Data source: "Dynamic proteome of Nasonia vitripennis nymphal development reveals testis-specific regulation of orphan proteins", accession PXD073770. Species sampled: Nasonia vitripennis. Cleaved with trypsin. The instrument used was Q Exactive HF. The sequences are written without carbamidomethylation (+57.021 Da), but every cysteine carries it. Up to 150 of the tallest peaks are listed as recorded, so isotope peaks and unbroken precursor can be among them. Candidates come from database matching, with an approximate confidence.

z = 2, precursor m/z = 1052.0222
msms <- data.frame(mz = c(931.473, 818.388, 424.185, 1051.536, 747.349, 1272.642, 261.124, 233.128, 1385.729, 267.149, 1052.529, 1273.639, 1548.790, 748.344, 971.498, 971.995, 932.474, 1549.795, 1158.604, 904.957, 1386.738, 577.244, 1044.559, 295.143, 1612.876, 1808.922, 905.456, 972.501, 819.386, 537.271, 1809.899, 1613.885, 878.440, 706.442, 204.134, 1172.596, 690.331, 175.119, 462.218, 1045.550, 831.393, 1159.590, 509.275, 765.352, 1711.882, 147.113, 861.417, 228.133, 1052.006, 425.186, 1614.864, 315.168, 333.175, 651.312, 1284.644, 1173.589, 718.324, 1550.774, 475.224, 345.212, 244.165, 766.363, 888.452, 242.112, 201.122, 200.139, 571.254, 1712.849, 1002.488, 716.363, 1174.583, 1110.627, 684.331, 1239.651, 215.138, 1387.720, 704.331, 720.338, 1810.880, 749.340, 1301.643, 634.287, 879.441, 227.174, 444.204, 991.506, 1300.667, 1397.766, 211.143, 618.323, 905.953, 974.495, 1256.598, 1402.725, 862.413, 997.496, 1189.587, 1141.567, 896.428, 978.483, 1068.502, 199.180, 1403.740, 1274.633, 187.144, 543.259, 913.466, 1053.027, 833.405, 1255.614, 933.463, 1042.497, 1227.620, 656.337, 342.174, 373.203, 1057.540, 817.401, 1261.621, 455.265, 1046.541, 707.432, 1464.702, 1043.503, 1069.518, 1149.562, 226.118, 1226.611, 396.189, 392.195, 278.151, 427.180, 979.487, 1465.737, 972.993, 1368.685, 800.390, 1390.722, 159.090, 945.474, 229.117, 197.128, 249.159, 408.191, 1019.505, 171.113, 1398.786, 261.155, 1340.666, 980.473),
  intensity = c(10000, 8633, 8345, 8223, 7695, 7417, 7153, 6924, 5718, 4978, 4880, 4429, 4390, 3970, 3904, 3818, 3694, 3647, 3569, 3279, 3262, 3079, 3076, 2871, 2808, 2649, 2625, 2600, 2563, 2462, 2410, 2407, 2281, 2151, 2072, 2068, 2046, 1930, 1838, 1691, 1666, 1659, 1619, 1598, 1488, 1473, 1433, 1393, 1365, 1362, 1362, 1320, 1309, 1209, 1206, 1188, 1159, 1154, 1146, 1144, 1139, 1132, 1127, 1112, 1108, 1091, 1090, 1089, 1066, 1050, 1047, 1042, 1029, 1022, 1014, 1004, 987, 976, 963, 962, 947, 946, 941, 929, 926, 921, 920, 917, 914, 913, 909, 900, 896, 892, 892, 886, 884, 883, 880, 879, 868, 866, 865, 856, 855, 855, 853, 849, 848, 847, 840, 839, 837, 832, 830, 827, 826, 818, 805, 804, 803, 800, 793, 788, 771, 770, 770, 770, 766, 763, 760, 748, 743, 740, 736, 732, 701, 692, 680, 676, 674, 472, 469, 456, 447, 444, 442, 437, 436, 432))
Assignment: FFPYYINNILAGLDEEGK
Assignment confidence: 0.99
Calculated monoisotopic mass: 2102.0361 Da
Precursor mass error: -3.0 ppm
Explained intensity: 54%
Cleavages seen: 17 of 17
Taxon: Nasonia vitripennis
Order taken from the database: none
Fragment ions:
931.47 y9
818.39 y8
424.19 int PYY
747.35 y7
1272.64 y12
261.12 int PY
233.13 int PY-CO
1385.73 y13
267.15 a2
1273.64 y12 M+1
1548.79 y14
932.47 y9 M+1
1549.80 y14 M+1
1158.60 y11
904.96 y16++
1386.74 y13 M+1
577.24 y5
1044.56 y10
295.14 b2
1808.92 y16
905.46 y16++ M+1
819.39 y8 M+1
537.27 int PYYI
204.13 y2
690.33 y6
462.22 y4
765.35 int PYYINN
147.11 y1
228.13 int IN
425.19 int PYY M+1
315.17 y3-H2O
333.18 y3
651.31 int PYYIN
718.32 b5
201.12 int LD-CO
200.14 int IN-CO
571.25 int FPYY
227.17 int IL
444.20 y4-H2O
905.95 y16++ M+2
1141.57 y11-NH3
978.48 y17++
199.18 int IL-CO
1274.63 y12 M+2
913.47 y9-H2O
1255.61 y12-NH3
455.27 int INNI
392.20 b3
1368.69 y13-NH3
229.12 int LD
408.19 int FPY
171.11 int GL